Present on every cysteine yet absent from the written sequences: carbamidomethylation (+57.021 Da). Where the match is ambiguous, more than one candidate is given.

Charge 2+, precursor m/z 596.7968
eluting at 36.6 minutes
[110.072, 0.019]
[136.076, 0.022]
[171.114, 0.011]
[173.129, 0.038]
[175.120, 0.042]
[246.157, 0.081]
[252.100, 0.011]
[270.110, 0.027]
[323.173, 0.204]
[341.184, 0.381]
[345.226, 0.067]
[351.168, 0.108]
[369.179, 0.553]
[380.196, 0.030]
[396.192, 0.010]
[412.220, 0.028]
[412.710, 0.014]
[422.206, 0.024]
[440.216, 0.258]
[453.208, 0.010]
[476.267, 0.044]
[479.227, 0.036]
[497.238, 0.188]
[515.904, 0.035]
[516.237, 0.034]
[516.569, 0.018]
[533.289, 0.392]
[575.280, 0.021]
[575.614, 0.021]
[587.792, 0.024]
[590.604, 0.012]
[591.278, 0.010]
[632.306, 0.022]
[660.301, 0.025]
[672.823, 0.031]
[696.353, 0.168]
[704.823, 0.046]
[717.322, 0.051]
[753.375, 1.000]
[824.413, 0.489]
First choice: (-17.03)-QGTVAGYGMVAR (0.99)
Elemental formula: C51H81N15O16S | Calculated monoisotopic mass: 1191.5706 Da | Explained intensity: 88% | Protein: N-lysine methyltransferase SETD6 (SETD6, Q8TBK2) | Protein positions: 69-80 | Neutral mass: 1191.579 Da
Fragment matches:
175.12: y1
246.16: y2
345.23: y3
476.27: y4
533.29: y5
696.35: y6
753.38: y7
824.41: y8
412.71: y8^2+
270.11: b3
369.18: b4
440.22: b5
497.24: b6
660.30: b7
717.32: b8
252.10: b3-H2O
351.17: b4-H2O
422.21: b5-H2O
479.23: b6-H2O
341.18: a4
412.22: a5
632.31: a7
587.79: precursor-H2O^2+
171.11: internal VA
136.08: imm Y

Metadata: The origin of the sample is Homo sapiens. Cleaved with trypsin. Ion dissociation was performed by HCD.